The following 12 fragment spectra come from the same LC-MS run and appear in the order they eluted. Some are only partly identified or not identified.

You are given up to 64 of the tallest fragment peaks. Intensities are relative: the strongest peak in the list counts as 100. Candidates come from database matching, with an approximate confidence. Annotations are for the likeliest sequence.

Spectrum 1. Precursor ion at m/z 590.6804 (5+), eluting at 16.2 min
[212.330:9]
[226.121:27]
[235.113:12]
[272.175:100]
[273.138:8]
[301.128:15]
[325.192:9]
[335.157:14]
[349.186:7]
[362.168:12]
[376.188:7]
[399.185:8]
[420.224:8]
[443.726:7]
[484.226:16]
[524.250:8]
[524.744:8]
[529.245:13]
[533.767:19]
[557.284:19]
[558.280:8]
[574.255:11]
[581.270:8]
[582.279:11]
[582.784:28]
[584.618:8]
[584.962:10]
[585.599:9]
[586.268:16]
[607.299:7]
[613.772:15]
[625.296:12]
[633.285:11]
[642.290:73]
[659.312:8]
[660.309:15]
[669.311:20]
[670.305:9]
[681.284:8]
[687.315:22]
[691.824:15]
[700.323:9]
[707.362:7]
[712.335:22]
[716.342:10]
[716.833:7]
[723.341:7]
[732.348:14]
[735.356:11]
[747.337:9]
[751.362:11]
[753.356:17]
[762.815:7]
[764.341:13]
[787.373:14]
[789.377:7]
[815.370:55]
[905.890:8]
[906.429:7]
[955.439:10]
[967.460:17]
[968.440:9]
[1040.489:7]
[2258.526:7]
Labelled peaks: 642.290 y12(2+), 815.370 b7, 226.121 int(QP), 712.335 y20(3+), 687.315 b6, 669.311 b6-H2O, 533.767 y10(2+), 557.284 y5, 967.460 y9, 484.226 y9(2+), 586.268 b5, 691.824 y13(2+), 613.772 y11(2+), 787.373 a7, 335.157 b6-H2O(2+), 529.245 b4, 625.296 int(PQVN[+0.9840]GQ), 751.362 y7, 633.285 y12-H2O(2+), 955.439 y18(2+), 747.337 y14-NH3(2+), 325.192 int(PQV), 420.224 y4, 524.744 y10-H2O(2+), 905.890 y17(2+), 399.185 b7-H2O(2+), 1040.489 b9, 376.188 y7(2+), 349.186 y3
Likeliest peptide: RQEDGTQPQVN[+0.9840]GQQVGC[+57.0215]VTDGHHASSR, high, 90%

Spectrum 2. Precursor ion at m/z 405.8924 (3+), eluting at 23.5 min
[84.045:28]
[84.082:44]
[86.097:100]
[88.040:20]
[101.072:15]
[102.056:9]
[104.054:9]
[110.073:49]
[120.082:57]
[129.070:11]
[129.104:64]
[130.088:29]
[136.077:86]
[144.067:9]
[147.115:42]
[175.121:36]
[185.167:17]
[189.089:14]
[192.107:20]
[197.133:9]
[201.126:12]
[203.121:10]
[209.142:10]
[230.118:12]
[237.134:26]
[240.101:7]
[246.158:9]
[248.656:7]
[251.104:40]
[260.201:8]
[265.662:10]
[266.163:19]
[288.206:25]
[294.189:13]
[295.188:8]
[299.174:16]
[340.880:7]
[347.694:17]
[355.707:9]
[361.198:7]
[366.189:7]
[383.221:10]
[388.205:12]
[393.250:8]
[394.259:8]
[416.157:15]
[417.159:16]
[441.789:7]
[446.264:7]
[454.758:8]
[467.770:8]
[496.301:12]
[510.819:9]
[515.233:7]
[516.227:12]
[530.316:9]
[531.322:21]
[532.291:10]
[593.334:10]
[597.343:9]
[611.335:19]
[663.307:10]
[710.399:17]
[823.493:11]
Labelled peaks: 86.097 immonium L/I, 136.077 immonium Y, 110.073 immonium H, 175.121 y1, 84.045 immonium Q-NH3, 88.040 immonium D, 611.335 y5, 710.399 y6, 101.072 immonium Q, 496.301 y4, 823.493 y7, 383.221 y3, 355.707 y6(2+), 246.158 y2, 467.770 y8-NH3(2+), 248.656 y4(2+), 366.189 y3-NH3
Likeliest peptide: YTQLVDLHAR, high, 90%

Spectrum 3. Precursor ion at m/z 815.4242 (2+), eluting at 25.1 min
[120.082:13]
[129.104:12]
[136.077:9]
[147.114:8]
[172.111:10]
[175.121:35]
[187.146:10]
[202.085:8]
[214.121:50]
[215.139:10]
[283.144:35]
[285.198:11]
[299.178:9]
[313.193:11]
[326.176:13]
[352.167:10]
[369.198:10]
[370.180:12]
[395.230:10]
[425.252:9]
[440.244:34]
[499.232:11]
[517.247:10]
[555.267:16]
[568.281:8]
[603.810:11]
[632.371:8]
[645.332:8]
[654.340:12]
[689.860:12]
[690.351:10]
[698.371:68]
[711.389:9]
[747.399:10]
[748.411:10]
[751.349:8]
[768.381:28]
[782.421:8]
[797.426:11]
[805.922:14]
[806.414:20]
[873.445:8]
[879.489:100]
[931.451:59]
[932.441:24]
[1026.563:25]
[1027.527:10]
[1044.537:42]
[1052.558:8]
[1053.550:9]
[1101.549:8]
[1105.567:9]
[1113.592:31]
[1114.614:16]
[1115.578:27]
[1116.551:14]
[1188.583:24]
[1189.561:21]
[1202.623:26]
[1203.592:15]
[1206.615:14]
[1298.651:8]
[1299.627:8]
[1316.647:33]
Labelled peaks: 879.489 y8, 698.371 y13(2+), 175.121 y1, 283.144 int(PGQ), 440.244 y8(2+), 1113.592 y10, 1026.563 y9, 806.414 prec-H2O(2+), 120.082 immonium F, 689.860 y13-NH3(2+), 499.232 b5-H2O, 517.247 b5, 711.389 y6, 1298.651 y12, 782.421 y7, 751.349 b7
Likeliest peptide: FSPGQSFPASQAHLR, very high, 99%

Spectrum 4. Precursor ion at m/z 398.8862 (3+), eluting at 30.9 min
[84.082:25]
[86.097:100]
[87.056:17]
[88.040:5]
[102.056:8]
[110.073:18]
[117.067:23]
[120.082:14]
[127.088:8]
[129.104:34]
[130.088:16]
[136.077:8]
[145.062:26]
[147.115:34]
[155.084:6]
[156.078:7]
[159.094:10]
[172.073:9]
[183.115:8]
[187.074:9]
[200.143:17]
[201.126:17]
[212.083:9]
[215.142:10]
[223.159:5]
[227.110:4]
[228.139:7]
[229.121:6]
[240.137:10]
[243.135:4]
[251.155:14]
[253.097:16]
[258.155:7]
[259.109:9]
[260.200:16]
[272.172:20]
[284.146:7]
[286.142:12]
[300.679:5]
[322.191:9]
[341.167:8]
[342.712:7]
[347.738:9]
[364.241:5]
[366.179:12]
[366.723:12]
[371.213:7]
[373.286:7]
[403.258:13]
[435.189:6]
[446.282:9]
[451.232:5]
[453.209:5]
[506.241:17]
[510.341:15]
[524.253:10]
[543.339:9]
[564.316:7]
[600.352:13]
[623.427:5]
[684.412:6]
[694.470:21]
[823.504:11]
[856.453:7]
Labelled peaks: 86.097 immonium L/I, 129.104 y1-H2O, 147.115 y1, 84.082 immonium K-NH3, 272.172 y4(2+), 110.073 immonium H, 506.241 b5-H2O, 130.088 y1-NH3, 253.097 b2, 260.200 y2, 600.352 y5, 366.179 b3, 159.094 immonium W, 524.253 b5, 543.339 y4, 446.282 y3, 341.167 int(GPW), 453.209 b4, 88.040 a1, 300.679 y5(2+), 227.110 b4(2+)
Likeliest peptide: DHISAAGPWLK, very high, 99%

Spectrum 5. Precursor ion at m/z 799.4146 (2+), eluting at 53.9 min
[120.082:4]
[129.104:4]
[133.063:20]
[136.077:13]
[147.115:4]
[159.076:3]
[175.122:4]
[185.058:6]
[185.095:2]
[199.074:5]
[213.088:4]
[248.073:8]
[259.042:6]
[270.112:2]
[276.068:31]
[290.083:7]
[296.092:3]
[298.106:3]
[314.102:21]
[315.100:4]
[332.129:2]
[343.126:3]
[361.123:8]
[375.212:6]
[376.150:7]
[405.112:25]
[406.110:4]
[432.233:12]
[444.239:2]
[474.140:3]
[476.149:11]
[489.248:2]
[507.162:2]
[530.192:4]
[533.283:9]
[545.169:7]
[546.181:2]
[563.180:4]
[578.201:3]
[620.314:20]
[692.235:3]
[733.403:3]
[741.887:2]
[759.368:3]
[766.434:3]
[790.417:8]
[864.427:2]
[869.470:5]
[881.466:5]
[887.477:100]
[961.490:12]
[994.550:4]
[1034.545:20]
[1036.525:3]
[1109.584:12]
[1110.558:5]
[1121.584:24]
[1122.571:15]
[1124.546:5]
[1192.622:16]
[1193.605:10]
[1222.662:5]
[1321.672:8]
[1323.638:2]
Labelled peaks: 136.077 immonium Y, 432.233 y7-H2O(2+), 1109.584 y9, 790.417 prec-H2O(2+), 376.150 b3, 375.212 y6-NH3(2+), 881.466 y7, 1222.662 y10, 175.122 y1, 213.088 b2, 994.550 y8, 766.434 y6, 185.095 a2, 741.887 y12(2+), 864.427 y7-NH3
Likeliest peptide: DPYIDIDQNVLHR, high, 90%

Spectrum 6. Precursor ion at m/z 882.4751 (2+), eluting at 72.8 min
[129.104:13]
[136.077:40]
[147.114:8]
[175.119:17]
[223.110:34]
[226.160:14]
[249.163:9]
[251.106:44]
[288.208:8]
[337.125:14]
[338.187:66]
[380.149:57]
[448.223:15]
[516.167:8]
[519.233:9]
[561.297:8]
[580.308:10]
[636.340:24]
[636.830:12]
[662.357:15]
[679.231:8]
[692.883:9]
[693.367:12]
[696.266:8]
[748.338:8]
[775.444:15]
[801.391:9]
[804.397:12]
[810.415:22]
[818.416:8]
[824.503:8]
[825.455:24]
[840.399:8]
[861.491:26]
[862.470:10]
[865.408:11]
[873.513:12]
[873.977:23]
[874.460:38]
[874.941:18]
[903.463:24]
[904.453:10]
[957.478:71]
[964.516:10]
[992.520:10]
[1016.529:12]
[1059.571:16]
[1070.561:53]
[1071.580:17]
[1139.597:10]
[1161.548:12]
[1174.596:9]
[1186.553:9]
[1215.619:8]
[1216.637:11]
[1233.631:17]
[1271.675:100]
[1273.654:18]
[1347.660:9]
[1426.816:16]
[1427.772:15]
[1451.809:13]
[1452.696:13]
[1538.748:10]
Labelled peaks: 338.187 y2, 136.077 immonium Y, 861.491 y7, 175.119 y1, 1538.748 y13, 992.520 y8, 1139.597 y9, 818.416 y14(2+), 561.297 y9-H2O(2+)
Likeliest peptide: KPSPSQFMPLVVDYR, very high, 99%

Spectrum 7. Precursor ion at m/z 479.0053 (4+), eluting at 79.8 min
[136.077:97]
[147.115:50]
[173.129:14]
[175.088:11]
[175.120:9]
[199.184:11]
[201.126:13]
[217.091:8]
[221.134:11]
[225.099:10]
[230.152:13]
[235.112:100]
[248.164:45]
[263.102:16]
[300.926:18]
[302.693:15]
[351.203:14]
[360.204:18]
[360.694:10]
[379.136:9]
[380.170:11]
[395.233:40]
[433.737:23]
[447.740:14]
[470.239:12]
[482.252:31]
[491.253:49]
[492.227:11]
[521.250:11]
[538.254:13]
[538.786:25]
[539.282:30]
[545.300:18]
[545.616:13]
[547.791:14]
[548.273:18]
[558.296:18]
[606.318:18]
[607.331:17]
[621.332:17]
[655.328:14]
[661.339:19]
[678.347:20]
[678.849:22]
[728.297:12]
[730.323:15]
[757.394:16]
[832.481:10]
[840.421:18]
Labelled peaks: 235.112 a2, 136.077 immonium Y, 147.115 y1, 491.253 b8(2+), 248.164 y2, 395.233 y3, 482.252 b8-H2O(2+), 539.282 b9-NH3(2+), 538.786 b9-H2O(2+), 678.849 b11(2+)+i, 678.347 b11(2+), 558.296 y4, 621.332 b10(2+), 263.102 b2, 757.394 b6, 173.129 int(SL-CO), 447.740 b7(2+), 655.328 y5-NH3, 547.791 b9(2+), 201.126 int(SL), 230.152 y2-H2O, 225.099 int(HS)
Likeliest peptide: DFLRPQHSLFNYFTK, very high, 99%

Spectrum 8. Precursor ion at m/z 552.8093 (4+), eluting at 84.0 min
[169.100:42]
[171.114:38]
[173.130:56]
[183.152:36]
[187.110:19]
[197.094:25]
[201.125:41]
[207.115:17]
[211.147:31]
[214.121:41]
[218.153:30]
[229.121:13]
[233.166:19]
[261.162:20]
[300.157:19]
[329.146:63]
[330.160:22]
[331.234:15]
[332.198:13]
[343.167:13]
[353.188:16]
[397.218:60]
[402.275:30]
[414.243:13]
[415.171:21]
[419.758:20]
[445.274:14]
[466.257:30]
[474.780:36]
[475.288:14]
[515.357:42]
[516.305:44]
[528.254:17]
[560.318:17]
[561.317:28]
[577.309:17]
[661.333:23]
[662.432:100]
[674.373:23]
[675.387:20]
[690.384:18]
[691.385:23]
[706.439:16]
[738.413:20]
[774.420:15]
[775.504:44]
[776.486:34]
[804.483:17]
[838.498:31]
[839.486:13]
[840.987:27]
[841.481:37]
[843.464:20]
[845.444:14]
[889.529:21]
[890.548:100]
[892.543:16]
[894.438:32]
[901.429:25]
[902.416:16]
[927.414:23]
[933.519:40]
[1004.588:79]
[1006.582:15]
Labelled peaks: 516.305 y4, 169.100 b2, 841.481 y15(2+)+i, 838.498 y7, 840.987 y15(2+), 415.171 b4, 419.758 y7(2+), 528.254 b5
Likeliest peptide: PAMDIPPIHPGMIPPKPLMR, low, 55%

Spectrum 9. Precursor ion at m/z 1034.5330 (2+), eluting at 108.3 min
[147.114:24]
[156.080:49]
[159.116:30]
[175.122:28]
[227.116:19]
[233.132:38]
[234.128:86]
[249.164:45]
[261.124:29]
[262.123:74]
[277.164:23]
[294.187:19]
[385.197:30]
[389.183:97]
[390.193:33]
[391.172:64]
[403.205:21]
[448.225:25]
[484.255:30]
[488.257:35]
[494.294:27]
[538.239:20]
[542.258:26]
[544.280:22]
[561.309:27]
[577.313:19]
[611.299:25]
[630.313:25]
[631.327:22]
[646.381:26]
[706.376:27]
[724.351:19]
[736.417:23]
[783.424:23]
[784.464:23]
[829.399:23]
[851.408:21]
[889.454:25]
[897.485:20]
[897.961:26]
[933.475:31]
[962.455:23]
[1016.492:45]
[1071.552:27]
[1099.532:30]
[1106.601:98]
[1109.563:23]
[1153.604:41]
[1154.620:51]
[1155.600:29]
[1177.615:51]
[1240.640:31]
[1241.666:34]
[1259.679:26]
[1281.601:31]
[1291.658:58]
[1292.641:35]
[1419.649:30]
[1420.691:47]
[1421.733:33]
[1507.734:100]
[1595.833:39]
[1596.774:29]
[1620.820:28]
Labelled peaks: 1507.734 y14, 1291.658 y12, 1177.615 y11, 1420.691 y13, 249.164 a2, 1620.820 y15, 561.309 b5, 494.294 y4, 448.225 b4, 630.313 b6-H2O, 147.114 y1, 736.417 y6, 962.455 b9, 544.280 b5-NH3, 294.187 y2
Likeliest peptide: YIGNLSENAAPSDLESIFK, very high, 99%

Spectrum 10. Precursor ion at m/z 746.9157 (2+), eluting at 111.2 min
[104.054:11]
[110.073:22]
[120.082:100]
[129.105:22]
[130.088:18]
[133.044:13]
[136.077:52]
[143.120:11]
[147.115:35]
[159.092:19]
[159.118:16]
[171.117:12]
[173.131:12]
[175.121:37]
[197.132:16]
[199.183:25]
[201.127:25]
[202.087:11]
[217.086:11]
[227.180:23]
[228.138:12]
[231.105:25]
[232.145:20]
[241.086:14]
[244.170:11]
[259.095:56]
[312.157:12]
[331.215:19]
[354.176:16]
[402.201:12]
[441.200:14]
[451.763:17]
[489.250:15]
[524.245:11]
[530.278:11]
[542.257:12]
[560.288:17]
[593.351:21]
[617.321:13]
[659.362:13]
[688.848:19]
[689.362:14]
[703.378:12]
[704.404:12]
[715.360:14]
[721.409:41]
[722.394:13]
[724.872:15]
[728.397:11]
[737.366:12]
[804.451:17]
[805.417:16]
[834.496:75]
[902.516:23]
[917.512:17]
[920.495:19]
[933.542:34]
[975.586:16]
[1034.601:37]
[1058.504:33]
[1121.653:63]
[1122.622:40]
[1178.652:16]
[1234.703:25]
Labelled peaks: 834.496 y7, 1121.653 y10, 259.095 b2, 136.077 immonium Y, 721.409 y6, 175.121 y1, 1034.601 y9, 933.542 y8, 231.105 a2, 1234.703 y11, 593.351 y5, 232.145 y2, 331.215 y3, 354.176 b3-H2O, 241.086 b2-H2O, 441.200 b4-H2O, 542.257 b5-H2O
Likeliest peptide: EEISTVLQYVVGR, very high, 99%

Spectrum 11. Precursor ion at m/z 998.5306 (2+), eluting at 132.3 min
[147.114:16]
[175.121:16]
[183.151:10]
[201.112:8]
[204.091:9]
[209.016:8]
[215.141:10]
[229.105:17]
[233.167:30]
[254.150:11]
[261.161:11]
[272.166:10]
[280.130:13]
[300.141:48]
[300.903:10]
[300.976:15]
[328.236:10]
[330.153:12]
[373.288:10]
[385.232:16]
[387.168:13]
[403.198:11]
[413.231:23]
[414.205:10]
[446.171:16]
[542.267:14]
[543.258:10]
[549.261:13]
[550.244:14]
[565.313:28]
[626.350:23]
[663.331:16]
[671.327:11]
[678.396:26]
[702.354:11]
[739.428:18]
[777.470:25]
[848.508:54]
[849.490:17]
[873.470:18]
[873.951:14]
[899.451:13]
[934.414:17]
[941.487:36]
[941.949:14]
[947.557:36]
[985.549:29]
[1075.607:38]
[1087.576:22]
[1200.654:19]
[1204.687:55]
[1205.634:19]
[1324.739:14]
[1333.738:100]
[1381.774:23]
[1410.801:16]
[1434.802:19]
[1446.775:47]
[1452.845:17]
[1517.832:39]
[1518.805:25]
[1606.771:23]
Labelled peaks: 1333.738 y12, 1204.687 y11, 848.508 y8, 300.141 int(PMA), 1446.775 y13, 1517.832 y14, 1075.607 y10, 947.557 y9, 565.313 y5, 678.396 y6, 777.470 y7, 873.470 y16(2+), 175.121 y1, 663.331 b6, 550.244 b5, 542.267 int(PMAIE), 330.153 b3-H2O
Likeliest peptide: YSPMAIEEQVAVIYAGVR, very high, 99%

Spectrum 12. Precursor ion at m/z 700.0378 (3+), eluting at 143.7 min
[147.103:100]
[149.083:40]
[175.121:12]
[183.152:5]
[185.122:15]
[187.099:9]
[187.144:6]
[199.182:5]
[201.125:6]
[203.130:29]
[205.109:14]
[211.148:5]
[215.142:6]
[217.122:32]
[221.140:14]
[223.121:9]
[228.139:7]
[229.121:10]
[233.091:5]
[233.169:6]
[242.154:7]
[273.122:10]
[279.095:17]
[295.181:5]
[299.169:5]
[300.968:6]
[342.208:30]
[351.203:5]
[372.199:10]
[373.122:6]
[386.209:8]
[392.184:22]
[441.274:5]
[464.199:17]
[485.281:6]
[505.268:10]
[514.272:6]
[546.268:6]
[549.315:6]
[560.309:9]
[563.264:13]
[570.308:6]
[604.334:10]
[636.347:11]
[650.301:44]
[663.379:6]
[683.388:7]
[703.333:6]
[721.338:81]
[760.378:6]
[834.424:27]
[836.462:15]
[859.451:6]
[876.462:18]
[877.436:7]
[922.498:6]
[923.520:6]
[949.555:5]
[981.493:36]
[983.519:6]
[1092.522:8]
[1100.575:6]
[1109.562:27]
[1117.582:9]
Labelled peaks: 721.338 y6, 650.301 y5, 981.493 y8, 342.208 int(DLL), 834.424 y7, 1109.562 y9, 392.184 b3, 876.462 b8, 464.199 y3, 279.095 b2, 563.264 y4, 175.121 y1, 505.268 b4, 273.122 int(SNA), 604.334 b5, 229.121 int(DL), 1117.582 b10, 386.209 int(SNAI), 1092.522 y9-NH3, 242.154 int(IQ), 1100.575 b10-NH3, 201.125 int(DL-CO), 703.333 y6-H2O, 546.268 y9-H2O(2+), 441.274 int(DLLV)
Likeliest peptide: YDLLVSNAIQFLASVC[+57.0215]ER, very high, 99%

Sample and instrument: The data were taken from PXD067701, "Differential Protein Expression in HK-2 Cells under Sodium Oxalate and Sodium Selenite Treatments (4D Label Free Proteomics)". The sample derives from Homo sapiens. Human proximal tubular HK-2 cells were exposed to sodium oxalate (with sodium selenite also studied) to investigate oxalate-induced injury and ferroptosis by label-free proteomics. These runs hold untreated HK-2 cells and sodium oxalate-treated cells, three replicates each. Experimental condition: strain: HK-2; material: cells; treatment: sodium oxalate. Proteins were cut into peptides with trypsin. Spectra were acquired by HCD fragmentation; the instrument was Q Exactive.